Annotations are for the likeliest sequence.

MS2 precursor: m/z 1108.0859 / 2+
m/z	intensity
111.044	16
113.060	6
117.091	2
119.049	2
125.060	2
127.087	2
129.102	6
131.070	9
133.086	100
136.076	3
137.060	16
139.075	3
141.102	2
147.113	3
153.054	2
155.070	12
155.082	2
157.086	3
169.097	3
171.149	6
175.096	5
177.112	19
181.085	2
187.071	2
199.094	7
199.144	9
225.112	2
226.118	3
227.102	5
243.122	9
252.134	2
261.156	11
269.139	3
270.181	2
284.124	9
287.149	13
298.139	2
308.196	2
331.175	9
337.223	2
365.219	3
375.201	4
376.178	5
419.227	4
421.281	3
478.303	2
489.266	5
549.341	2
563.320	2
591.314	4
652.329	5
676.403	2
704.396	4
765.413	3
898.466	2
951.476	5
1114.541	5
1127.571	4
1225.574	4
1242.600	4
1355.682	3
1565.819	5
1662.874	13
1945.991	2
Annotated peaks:
| m/z | ion |
|---|---|
| 147.113 | y_1 |
| 261.156 | y_2 |
| 489.266 | y_4 |
| 652.329 | y_5 |
| 765.413 | y_6 |
| 951.476 | y_8 |
| 1114.541 | y_9 |
| 1242.600 | y_10 |
| 1355.682 | y_11 |
| 1565.819 | y_13 |
| 1662.874 | y_14 |
| 1945.991 | y_17 |
| 199.144 | b_2 |
| 270.181 | b_3 |
| 129.102 | y_1-H2O |
| 1225.574 | y_10-NH3 |
| 171.149 | a_2 |
| 252.134 | GPP internal |
| 284.124 | PEG internal |
| 298.139 | APE internal |
| 308.196 | PPL internal |
| 365.219 | GPPL internal |
| 421.281 | PPLI internal |
| 549.341 | PPLIQ internal |
| 591.314 | PEGPPL internal |
| 136.076 | imm. Y |
Putative peptide: VVAPEGPPLIQYGELYLDNK [0.99]
Modifications: none; Molecular formula: C103H159N23O31; Calculated monoisotopic mass: 2214.1572 Da; Intensity explained: 29%; Bonds covered: 13 of 19; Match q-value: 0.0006

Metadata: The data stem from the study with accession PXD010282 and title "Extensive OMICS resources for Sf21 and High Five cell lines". Species listed for the study: Spodoptera frugiperda and Trichoplusia ni. Conditions of this sample: strain: Sf21; material: cells; extract: tryptic peptides, high pH reversed-phase prefractionated; method: MaxQuant Andromeda peak list, HCD FTMS. The protein sample was treated with trypsin for digestion. Fragment m/z values are singly charged equivalents where a charge could be assigned, and as recorded otherwise.